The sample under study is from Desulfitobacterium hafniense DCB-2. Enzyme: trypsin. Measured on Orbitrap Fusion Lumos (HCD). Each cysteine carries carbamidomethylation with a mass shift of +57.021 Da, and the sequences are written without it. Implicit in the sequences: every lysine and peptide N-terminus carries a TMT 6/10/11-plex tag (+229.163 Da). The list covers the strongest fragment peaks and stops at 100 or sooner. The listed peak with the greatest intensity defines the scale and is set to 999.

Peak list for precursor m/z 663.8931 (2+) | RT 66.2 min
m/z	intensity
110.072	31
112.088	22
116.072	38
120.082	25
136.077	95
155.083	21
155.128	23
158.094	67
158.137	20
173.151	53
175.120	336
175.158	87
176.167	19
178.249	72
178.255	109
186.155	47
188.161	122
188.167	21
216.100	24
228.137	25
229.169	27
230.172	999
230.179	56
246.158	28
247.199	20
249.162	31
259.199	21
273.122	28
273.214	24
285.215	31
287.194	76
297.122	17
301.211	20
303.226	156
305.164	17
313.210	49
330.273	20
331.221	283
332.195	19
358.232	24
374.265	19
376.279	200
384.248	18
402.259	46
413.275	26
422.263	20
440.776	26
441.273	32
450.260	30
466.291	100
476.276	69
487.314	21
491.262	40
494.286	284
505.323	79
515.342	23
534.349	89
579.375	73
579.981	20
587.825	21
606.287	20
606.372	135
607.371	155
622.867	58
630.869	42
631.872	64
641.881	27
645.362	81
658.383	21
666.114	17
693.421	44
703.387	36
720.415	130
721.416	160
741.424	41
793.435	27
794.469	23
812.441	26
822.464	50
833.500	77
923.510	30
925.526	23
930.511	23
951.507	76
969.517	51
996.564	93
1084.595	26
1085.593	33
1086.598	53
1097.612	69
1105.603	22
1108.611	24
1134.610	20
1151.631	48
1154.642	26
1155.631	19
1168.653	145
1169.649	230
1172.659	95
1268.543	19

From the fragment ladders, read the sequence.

Charge 2+ and m/z 663.8931 put the neutral mass of the precursor at 1325.772 Da.

y ladder, read from the C-terminal end, beginning with water plus a proton (19.018):
y1 376.279: +357.261 = K(+229.16)
y2 505.323: +129.044 = E
y3 606.372: +101.049 = T
y4 720.415: +114.043 = N
y5 833.500: +113.085 = L/I
y6 996.564: +163.064 = Y
The gap from the last y ion to the whole peptide (MH+) is 330.21, which corresponds to T with the terminal +229.16

The b-ion series, read from the N-terminus, with a start of 1.007 (one proton):
b1 331.221: +330.214 = T with the terminal +229.16
b2 494.286: +163.065 = Y
b3 607.371: +113.085 = L/I
b4 721.416: +114.045 = N
b5 822.464: +101.048 = T
b6 951.507: +129.043 = E
Subtracting water and the last b ion from MH+: 357.26 = K(+229.16)

The sequence assigned to this spectrum is TYLNTEK, and its computed mass is 1325.760 Da. The ladders do not distinguish L from I.

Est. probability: 99%
Ion assignments: immonium Y 136.077; intact tag 230.172; a1+ 303.226; b1+ 331.221; y1+ 376.279; a2+ 466.291; b2-H2O+ 476.276; y2-H2O+ 487.314; b2+ 494.286; y2+ 505.323; a3+ 579.375; y3+ 606.372; b3+ 607.371; a4+ 693.421; y4-NH3+ 703.387; y4+ 720.415; b4+ 721.416; a5+ 794.469; b5+ 822.464; y5+ 833.500; a6+ 923.510; b6+ 951.507; y6+ 996.564